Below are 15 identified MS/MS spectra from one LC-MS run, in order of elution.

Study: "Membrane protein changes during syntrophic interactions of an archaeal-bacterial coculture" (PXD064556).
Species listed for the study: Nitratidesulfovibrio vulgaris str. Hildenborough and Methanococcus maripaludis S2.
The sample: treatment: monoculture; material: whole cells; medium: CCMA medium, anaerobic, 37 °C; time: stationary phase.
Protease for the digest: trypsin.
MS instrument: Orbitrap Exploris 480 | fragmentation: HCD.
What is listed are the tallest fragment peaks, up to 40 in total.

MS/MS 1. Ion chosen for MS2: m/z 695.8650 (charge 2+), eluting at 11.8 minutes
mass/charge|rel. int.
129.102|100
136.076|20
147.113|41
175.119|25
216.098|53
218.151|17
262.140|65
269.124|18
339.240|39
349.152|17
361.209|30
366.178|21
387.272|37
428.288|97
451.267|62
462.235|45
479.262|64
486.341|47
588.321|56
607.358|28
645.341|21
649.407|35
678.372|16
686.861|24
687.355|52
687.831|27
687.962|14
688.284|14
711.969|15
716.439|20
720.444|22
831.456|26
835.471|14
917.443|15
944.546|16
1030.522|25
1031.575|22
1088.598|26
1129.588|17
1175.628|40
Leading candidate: TNSGSIDKNIVDK 0.99
Identified fragments:
- 129.10: y1-H2O
- 262.14: y2
- 588.32: y11^2+
- 216.10: b2
- 687.36: p-NH3^2+
- 147.11: y1
- 1175.63: y11
- 361.21: y3
- 831.46: y7
- 1088.60: y10
- 1030.52: b10
- 686.86: p-H2O^2+
- 1031.58: y9
- 645.34: y12^2+
- 716.44: y6
- 1129.59: b11
- 944.55: y8
- 917.44: b9

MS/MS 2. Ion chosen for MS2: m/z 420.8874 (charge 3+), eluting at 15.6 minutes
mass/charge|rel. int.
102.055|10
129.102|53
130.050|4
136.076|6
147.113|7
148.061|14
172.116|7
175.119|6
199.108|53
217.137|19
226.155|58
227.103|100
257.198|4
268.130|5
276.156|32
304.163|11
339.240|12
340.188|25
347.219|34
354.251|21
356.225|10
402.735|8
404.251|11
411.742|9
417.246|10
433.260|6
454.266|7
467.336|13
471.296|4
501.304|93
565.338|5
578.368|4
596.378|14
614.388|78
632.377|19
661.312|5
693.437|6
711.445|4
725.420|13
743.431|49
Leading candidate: ETKLQDEIER 0.90
Identified fragments:
- 304.16: y2
- 417.25: y3
- 102.06: a1
- 454.27: b4-H2O
- 175.12: y1
- 661.31: y5

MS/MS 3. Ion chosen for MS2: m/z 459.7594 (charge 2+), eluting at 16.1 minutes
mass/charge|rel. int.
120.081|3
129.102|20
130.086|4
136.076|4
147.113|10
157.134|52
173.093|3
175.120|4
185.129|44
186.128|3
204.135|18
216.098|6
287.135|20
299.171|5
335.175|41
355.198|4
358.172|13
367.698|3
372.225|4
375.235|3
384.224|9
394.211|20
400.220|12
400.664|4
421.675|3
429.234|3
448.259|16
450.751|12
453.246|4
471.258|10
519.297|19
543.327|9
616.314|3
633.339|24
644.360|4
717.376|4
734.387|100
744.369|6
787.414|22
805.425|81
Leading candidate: IATNAIMGK 0.99
Identified fragments:
- 734.39: y7
- 805.43: y8
- 157.13: a2
- 185.13: b2
- 335.18: y3
- 633.34: y6
- 787.41: y8-H2O
- 394.21: y8-H2O^2+
- 287.14: internal-ATN
- 129.10: y1-H2O
- 519.30: y5
- 204.14: y2
- 448.26: y4
- 358.17: internal-ATNA
- 400.22: b4
- 450.75: p-H2O^2+
- 147.11: y1
- 471.26: b5
- 216.10: internal-TN
- 299.17: internal-NAI
- 372.23: a4
- 453.25: b5-H2O
- 130.09: y1-NH3
- 173.09: internal-AT
- 367.70: y7^2+
- 616.31: y6-NH3

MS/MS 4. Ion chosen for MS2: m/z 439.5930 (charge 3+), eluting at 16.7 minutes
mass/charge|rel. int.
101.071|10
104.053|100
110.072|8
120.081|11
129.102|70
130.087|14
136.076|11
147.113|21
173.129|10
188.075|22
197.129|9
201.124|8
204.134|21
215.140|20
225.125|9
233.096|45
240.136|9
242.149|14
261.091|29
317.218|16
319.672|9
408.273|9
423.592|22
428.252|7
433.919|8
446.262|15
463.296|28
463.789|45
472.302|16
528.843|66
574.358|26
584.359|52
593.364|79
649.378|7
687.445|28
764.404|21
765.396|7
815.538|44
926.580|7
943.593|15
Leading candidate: MEIQKIKELGK 0.99
Identified fragments:
- 104.05: M immonium
- 593.36: y10^2+
- 129.10: y1-H2O
- 528.84: y9^2+
- 584.36: y10-H2O^2+
- 233.10: a2
- 463.79: y8-NH3^2+
- 815.54: y7
- 261.09: b2
- 687.45: y6
- 463.30: y8-H2O^2+
- 574.36: y5
- 147.11: y1
- 204.13: y2
- 317.22: y3
- 472.30: y8^2+
- 446.26: y4
- 943.59: y8
- 242.15: internal-IQ
- 130.09: y1-NH3
- 101.07: Q immonium
- 408.27: y7^2+
- 433.92: p-NH3^3+
- 428.25: y4-H2O

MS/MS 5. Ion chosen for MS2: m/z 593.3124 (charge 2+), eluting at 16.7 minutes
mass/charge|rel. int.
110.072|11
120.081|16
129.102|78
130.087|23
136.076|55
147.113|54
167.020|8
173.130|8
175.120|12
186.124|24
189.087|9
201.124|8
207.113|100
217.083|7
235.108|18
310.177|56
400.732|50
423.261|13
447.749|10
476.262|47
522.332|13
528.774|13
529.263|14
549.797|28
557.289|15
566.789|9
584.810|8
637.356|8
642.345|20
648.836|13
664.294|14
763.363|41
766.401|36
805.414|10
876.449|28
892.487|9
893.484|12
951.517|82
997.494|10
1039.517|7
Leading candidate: SFGKEDVIYK 0.99
Identified fragments:
- 207.11: a2
- 951.52: y8
- 129.10: y1-H2O
- 310.18: y2
- 136.08: Y immonium
- 147.11: y1
- 476.26: y8^2+
- 763.36: b7
- 766.40: y6
- 876.45: b8
- 549.80: y9^2+
- 186.12: internal-GK
- 130.09: y1-NH3
- 235.11: b2
- 120.08: F immonium
- 664.29: b6
- 522.33: y4
- 423.26: y3
- 447.75: y7^2+
- 637.36: y5
- 1039.52: b9

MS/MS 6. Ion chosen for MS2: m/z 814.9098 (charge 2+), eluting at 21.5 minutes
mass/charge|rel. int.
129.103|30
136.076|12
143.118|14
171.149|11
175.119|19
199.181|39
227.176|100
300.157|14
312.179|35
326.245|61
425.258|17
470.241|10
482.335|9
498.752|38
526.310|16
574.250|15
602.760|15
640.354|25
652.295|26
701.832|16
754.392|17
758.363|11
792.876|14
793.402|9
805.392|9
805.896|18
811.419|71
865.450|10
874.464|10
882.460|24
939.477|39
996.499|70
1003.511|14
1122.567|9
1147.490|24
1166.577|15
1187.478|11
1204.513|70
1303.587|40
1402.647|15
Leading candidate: ALDYYENTIENKR 0.90
Identified fragments:
- 175.12: y1
- 805.90: p-H2O^2+
- 1166.58: y9
- 1003.51: y8
- 300.16: b3
- 136.08: Y immonium
- 874.46: y7

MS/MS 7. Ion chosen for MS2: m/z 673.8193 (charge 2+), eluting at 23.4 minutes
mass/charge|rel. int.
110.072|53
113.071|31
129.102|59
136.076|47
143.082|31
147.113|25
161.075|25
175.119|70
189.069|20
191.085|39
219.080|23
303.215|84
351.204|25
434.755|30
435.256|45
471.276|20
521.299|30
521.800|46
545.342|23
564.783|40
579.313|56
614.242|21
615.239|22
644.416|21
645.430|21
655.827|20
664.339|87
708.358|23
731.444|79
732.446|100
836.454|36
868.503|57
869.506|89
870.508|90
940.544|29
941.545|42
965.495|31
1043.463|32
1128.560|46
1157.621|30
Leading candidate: SMYEKELDGFK 0.99
Identified fragments:
- 129.10: y1-H2O
- 579.31: y5
- 136.08: Y immonium
- 1128.56: y9
- 564.78: y9^2+
- 191.09: a2
- 836.45: y7
- 965.50: y8
- 147.11: y1
- 351.20: y3
- 219.08: b2
- 708.36: y6

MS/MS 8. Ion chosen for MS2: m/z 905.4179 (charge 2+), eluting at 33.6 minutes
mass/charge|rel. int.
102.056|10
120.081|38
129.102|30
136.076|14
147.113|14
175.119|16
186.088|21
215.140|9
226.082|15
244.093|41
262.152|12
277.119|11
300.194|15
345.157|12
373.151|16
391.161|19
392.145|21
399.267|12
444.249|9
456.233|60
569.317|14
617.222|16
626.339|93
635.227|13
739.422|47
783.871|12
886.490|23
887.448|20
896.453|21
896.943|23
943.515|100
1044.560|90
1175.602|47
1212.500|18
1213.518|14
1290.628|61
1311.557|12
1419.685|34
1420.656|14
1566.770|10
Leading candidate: ENFEDMTGFIGIGHSR 0.99
Identified fragments:
- 943.52: y9
- 626.34: y6
- 1044.56: y10
- 1290.63: y12
- 456.23: y4
- 1175.60: y11
- 739.42: y7
- 244.09: b2
- 120.08: F immonium
- 886.49: y8
- 392.15: internal-FED
- 391.16: b3
- 175.12: y1
- 373.15: b3-H2O
- 617.22: b5-H2O
- 226.08: b2-H2O
- 569.32: y5
- 635.23: b5
- 262.15: y2
- 783.87: y14^2+
- 277.12: internal-FE
- 102.06: a1

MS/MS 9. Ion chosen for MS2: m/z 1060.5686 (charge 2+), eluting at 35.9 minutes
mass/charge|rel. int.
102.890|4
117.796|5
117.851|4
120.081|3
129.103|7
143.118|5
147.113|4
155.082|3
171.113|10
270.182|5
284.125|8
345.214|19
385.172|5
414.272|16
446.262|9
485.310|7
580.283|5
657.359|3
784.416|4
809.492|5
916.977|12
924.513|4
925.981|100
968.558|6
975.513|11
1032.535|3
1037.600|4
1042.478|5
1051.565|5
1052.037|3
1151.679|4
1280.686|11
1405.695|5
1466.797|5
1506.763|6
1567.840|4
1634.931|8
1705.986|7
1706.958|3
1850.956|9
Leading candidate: GIVPGETSVNELDHLLTPTK 0.99
Identified fragments:
- 925.98: y17^2+
- 345.21: y3
- 916.98: y17-H2O^2+
- 975.51: y18^2+
- 1280.69: y11
- 171.11: b2
- 1850.96: y17
- 446.26: y4
- 284.13: internal-PGE
- 129.10: y1-H2O
- 385.17: internal-PGET
- 143.12: a2
- 1051.57: p-H2O^2+
- 809.49: y7
- 1466.80: y13
- 270.18: b3
- 1037.60: y9
- 924.51: y8
- 1567.84: y14
- 147.11: y1
- 784.42: y14^2+
- 155.08: internal-PG
Another precursor seems to contribute: AREILSAGGIPAVIIGDAPGIK, charge 2, m/z 1059.62; its peaks: y4 414.27, y5 485.31, y7 657.36, b10 968.56

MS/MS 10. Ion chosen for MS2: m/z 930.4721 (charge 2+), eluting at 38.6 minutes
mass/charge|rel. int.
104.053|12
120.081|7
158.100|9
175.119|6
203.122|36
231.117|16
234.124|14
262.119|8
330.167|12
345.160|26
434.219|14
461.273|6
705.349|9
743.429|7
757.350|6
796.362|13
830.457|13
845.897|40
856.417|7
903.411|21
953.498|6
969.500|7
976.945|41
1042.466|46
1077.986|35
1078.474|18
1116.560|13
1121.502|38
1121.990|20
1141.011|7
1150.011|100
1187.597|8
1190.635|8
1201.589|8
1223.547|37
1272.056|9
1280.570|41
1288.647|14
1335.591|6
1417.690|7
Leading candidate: LTDLETAYDTYLSVQK 0.90
Identified fragments:
- 1288.65: y11
- 1116.56: y9
- 330.17: b3
- 1187.60: y10
- 1417.69: y12
- 461.27: y4
- 953.50: y8
Another precursor seems to contribute: ERGAEVDVIMTPNSVNFVSPLMVQR, charge 3, m/z 930.15; its peaks: y1 175.12, y6 743.43, b7 757.35, y7 830.46, b8 856.42, b9 969.50, y10 1190.64, b11 1201.59

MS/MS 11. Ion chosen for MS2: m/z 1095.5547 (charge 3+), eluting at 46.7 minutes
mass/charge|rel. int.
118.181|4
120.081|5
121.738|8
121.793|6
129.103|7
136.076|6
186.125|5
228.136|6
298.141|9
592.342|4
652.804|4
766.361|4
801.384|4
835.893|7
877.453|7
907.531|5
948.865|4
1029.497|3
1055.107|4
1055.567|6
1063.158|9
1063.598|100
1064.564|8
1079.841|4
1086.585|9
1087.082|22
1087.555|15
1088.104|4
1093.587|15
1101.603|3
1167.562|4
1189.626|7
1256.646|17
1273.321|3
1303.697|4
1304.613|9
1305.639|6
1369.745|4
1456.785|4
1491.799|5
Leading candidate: LNPPDEDKFSIGFAPEASIYGETTINAFLK 0.90
Identified fragments:
- 1256.65: y11
- 1093.59: y10
- 298.14: internal-APE
- 877.45: y16^2+
- 129.10: y1-H2O
- 228.14: b2
- 136.08: Y immonium
- 120.08: F immonium
- 907.53: y8
- 1456.79: y13
- 766.36: b14^2+
- 1369.75: y12
- 592.34: y5

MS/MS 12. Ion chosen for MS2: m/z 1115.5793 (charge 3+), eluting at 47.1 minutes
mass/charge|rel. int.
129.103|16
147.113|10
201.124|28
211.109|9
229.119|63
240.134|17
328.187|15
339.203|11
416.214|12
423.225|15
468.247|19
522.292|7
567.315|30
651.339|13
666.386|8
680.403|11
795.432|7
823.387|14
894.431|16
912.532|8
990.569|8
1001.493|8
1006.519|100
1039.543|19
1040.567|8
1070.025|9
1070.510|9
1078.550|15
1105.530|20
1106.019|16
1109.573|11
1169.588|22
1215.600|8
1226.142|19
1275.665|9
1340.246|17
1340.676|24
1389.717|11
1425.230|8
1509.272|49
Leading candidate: EVVPAAVEVLKATGVEFEFNHALAGDEVFEK 0.99
Identified fragments:
- 1006.52: y28^3+
- 229.12: b2
- 1509.27: y28^2+
- 567.32: b6
- 201.12: a2
- 1105.53: y20^2+
- 468.25: internal-PAAVE
- 1039.54: y29^3+
- 1226.14: b23^2+
- 240.13: internal-PAA
- 894.43: y8
- 129.10: y1-H2O
- 423.23: y3
- 328.19: b3
- 1078.55: y10
- 823.39: y7
- 651.34: y5
- 1389.72: y25^2+
- 339.20: internal-VPAA
- 1109.57: p-H2O^3+
- 147.11: y1
- 1275.67: y23^2+
- 211.11: b2-H2O
- 1070.03: y19^2+
- 1425.23: y26^2+
- 1215.60: y11
- 666.39: b7
- 795.43: b8
- 522.29: y4

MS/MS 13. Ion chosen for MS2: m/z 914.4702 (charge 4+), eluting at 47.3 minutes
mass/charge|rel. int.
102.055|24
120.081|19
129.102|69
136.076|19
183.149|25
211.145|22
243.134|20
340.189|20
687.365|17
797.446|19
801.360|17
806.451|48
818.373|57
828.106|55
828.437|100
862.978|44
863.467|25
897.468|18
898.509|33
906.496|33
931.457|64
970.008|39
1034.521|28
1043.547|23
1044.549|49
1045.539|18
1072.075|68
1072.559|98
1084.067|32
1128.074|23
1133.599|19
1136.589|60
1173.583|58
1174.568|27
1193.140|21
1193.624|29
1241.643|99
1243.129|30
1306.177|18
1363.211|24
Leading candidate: TKVEDNMIIEPLEGFDVISDLVVDREPYYKK 0.90
Identified fragments:
- 828.44: y21^3+ iso1
- 1241.64: y21^2+
- 129.10: y1-H2O
- 1072.08: y18^2+
- 931.46: b8
- 1136.59: y19^2+
- 1173.58: b10
- 818.37: b7
- 828.11: y21^3+
- 1044.55: b9
- 862.98: y14^2+
- 970.01: y16^2+
- 1034.52: y17-H2O^2+
- 183.15: internal-PL-CO
- 102.06: E immonium
- 1128.07: y19-NH3^2+
- 1043.55: y17^2+
- 211.15: internal-PL
- 1193.14: y20^2+
- 243.13: internal-IE
- 340.19: internal-IEP
- 120.08: F immonium
- 136.08: Y immonium
- 1306.18: y22^2+
- 801.36: b7-NH3

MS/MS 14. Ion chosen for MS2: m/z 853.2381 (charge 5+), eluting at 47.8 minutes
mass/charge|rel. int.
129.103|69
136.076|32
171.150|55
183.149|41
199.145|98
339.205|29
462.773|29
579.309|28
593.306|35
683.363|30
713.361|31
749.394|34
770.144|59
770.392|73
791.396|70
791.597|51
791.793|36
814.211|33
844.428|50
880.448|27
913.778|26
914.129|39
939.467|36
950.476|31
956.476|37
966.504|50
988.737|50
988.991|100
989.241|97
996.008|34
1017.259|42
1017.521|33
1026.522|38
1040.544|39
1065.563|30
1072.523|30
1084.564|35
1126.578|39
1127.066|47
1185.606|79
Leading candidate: DVKEEKDVEIPIQSSEAINFIVEHFDNPDLKMTYLR 0.90
Identified fragments:
- 1185.61: b10
- 966.50: b25^3+
- 1126.58: y18^2+
- 1026.52: y26^3+
- 956.48: y24^3+
- 939.47: y15^2+
- 593.31: b10^2+
- 996.01: y16^2+
- 136.08: Y immonium
- 713.36: y17^3+
- 683.36: y5
- 1072.52: b9
- 339.21: internal-PIQ
- 462.77: y7^2+
- 913.78: y23^3+

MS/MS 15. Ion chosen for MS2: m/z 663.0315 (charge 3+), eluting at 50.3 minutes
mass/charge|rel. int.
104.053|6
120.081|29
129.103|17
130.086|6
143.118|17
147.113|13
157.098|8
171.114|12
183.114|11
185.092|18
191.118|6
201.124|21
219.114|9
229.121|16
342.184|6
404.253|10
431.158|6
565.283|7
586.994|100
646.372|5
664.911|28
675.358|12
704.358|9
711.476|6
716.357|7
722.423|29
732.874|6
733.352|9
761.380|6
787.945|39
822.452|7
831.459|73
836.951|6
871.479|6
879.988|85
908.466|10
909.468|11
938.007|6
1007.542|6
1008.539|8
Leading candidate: LDPSMDGAIRVMAIITGVK 0.90
Identified fragments:
- 586.99: y17^3+
- 879.99: y17^2+
- 831.46: y16^2+
- 787.95: y15^2+
- 722.42: y14^2+
- 664.91: y13^2+
- 201.12: a2
- 185.09: internal-PS
- 129.10: y1-H2O
- 229.12: b2
- 147.11: y1
- 404.25: y4
- 157.10: internal-GV
- 822.45: y16-H2O^2+
- 130.09: y1-NH3
- 104.05: M immonium
- 871.48: y17-NH3^2+
- 431.16: internal-DPSM